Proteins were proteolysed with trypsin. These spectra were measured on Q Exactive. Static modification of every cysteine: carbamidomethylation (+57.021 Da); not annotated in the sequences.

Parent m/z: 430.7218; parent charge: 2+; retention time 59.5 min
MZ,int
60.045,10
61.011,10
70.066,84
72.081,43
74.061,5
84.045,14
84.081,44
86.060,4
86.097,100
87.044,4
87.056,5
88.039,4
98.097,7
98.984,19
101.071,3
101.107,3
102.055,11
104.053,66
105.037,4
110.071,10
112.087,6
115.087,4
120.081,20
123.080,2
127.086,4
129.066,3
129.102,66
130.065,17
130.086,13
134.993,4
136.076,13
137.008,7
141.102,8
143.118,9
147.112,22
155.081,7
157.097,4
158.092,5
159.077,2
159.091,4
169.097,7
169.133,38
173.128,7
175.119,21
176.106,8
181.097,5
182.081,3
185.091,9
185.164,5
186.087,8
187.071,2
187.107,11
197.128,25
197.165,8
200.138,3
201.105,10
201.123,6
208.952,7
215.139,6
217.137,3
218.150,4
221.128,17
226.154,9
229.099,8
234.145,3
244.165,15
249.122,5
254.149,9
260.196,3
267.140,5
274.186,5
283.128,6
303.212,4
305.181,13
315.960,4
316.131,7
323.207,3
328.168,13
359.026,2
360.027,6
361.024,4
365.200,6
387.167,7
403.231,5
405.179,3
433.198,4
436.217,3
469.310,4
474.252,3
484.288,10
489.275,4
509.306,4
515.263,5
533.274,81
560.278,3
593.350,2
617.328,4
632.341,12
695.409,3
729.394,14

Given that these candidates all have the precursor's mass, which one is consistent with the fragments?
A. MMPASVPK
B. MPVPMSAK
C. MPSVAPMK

Candidate B: MPVPMSAK. b and y ions matched: 4 for A, 11 for B and 6 for C.

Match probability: 99%
Marked peaks: 70.066 -> imm(P); 533.274 -> y5; 104.053 -> imm(M); 129.102 -> y1-18; 84.081 -> imm(K-17); 72.081 -> imm(V); 147.112 -> y1; 729.394 -> y7; 130.086 -> y1-17; 305.181 -> y3; 328.168 -> b3; 632.341 -> y6; 60.045 -> imm(S); 201.105 -> a2; 229.099 -> b2; 316.131 -> internal PMS; 387.167 -> internal PMSA; 201.123 -> y2-17; 365.200 -> y7^2+; 515.263 -> y5-18; 267.140 -> y5^2+; 218.150 -> y2; 200.138 -> y2-18; 436.217 -> y4; 101.107 -> imm(K)